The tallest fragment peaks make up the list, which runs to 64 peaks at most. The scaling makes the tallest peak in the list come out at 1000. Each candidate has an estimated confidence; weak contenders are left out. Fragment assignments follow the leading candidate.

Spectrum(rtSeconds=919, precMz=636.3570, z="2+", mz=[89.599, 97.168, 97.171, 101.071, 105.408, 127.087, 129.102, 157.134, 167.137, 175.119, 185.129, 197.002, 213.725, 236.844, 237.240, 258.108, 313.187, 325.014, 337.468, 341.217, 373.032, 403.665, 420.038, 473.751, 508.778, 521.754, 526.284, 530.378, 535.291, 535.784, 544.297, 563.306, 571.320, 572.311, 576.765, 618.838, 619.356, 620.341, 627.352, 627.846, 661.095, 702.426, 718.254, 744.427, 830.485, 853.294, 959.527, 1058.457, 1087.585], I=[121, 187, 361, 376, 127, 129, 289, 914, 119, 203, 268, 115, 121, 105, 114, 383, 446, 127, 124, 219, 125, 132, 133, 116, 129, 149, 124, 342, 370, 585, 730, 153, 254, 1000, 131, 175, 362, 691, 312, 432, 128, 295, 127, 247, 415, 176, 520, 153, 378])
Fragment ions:
101.071 imm. Q
129.102 y1-H2O
157.134 a2
185.129 b2
258.108 QE internal
313.187 b3
530.378 y4
535.291 y9-H2O++
535.784 y9-NH3++
544.297 y9++
563.306 b10++
627.352 parent-H2O++
627.846 parent-NH3++
702.426 y6
830.485 y7
959.527 y8
1087.585 y9
Candidate sequences: {"AIQEQGDKVRK": 0.99}
Modifications: none; Formula: C53H94N18O18; Bonds covered: 6 of 10; Organism: Drosophila melanogaster

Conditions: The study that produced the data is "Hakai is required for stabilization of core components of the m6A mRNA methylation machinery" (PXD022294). The sample derives from Drosophila melanogaster. Recorded for this sample: strain: S2R+; material: cells; genotype: control knockdown (lacZ dsRNA). Proteins were digested with trypsin. Tandem mass spectra were obtained on Q Exactive Plus by means of HCD fragmentation.